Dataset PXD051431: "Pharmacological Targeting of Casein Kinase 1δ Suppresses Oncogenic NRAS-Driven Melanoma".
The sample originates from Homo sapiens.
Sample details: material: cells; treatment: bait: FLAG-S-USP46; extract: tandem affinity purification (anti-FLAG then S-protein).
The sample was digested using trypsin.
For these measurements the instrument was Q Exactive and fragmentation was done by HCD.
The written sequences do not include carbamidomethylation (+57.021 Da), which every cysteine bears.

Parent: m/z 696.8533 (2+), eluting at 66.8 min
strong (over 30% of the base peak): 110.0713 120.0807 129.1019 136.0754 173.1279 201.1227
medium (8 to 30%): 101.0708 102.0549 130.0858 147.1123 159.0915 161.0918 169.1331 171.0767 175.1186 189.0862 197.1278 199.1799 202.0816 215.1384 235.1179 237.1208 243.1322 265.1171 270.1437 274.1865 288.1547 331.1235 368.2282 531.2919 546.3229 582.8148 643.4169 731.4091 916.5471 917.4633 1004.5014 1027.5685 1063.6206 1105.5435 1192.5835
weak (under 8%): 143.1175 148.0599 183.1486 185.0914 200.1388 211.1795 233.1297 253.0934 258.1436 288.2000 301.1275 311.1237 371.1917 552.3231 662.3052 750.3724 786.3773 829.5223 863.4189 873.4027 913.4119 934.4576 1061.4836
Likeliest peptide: SLSTSGESLYHVL (near certain)
Formula: C61H97N15O22; Calculated mass: 1391.6933 Da; Backbone bonds with an ion: 7 of 12; Protein: DnaJ homolog subfamily C member 5 (DNAJC5, Q9H3Z4); Organism: Homo sapiens; Observed mass: 1391.692 Da; Termini: one end was not made by the enzyme
Assignments: immonium E (102.0549), immonium H (110.0713), immonium Y (136.0754), a2 (173.1279), b2 (201.1227), b3-H2O (270.1437), b3 (288.1547), y3 (368.2282), b4-H2O (371.1917), y4 (531.2919), y6 (731.4091), y8 (917.4633), y9 (1004.5014), y10 (1105.5435), y11 (1192.5835)